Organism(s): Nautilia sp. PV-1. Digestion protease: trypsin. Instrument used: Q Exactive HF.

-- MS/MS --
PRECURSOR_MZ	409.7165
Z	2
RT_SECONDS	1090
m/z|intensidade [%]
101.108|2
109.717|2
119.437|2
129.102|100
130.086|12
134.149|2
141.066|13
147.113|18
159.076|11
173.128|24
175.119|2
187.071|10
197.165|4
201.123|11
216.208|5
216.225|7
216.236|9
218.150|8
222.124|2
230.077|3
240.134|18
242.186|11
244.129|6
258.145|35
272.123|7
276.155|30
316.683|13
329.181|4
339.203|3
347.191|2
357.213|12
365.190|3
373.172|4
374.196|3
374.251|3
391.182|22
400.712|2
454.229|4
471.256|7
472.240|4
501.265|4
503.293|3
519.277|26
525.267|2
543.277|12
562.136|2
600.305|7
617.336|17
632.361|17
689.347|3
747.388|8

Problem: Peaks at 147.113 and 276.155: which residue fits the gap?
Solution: Peak-to-peak difference 129.042; matches glutamate (E), residue mass 129.043.

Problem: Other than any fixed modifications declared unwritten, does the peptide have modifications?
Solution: The answer is no.

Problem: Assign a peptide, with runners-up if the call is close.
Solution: ADIKDEK (99%)

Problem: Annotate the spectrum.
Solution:
101.11,imm K
129.10,y1-H2O
130.09,y1-NH3
147.11,y1
159.08,a2
187.07,b2
242.19,int(IK)
244.13,int(KD)
258.15,y2-H2O
276.16,y2
316.68,y5++
357.21,int(DIK)
365.19,y6-H2O++
373.17,y3-H2O
374.20,y6++
391.18,y3
400.71,precursor-H2O++
472.24,int(DIKD)
501.27,y4-H2O
519.28,y4
525.27,b5-H2O
543.28,b5
632.36,y5
747.39,y6

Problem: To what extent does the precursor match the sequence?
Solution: The calculated m/z comes out at 409.7164, for an error of +0.4 ppm.

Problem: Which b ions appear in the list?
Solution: b2 and b5.

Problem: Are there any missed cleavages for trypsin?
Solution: The number of missed sites is 1: after K4.